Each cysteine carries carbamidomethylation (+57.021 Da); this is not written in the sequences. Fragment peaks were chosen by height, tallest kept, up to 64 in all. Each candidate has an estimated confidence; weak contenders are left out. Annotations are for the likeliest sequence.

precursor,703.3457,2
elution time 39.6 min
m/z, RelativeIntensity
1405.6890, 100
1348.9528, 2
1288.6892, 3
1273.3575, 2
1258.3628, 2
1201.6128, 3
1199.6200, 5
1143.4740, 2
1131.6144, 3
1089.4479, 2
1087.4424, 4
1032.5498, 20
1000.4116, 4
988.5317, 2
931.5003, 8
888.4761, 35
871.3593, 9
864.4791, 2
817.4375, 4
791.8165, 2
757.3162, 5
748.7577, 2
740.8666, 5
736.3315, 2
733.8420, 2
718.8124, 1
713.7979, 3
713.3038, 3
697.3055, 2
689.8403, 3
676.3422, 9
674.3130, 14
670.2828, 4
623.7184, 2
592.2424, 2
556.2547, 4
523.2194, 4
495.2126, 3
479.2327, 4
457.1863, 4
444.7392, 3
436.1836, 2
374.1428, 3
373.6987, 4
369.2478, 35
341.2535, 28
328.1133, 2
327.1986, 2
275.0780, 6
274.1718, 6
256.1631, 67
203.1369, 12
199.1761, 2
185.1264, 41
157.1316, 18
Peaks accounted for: 676.3422 = y(7), 931.5003 = y(10), 1032.5498 = y(11), 1131.6144 = y(12), 275.0780 = b(2), 374.1428 = b(3), 457.1863 = b(4)-H2O, 556.2547 = b(5)-H2O, 1405.6890 = precursor
Likeliest peptide: NCVTVGVGAGQTSR (prob. 90%)
Mods: only the fixed ones
Elemental formula: C55H96N20O21S
Matched intensity: 30%
Cleavages seen: 4 of 13
Protein: Bifunctional phosphoribosylaminoimidazolecarboxamide formyltransferase/IMP cyclohydrolase (CPM_0005, A0A1N5RY64)
Protein positions: 400-413

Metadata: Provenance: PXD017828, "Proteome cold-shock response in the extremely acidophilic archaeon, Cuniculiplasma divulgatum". The material is from Cuniculiplasma divulgatum. Recorded for this sample: strain: S5 (JCM 30642T); material: cells; medium: modified DSMZ medium 88. Digestion of the proteins employed trypsin.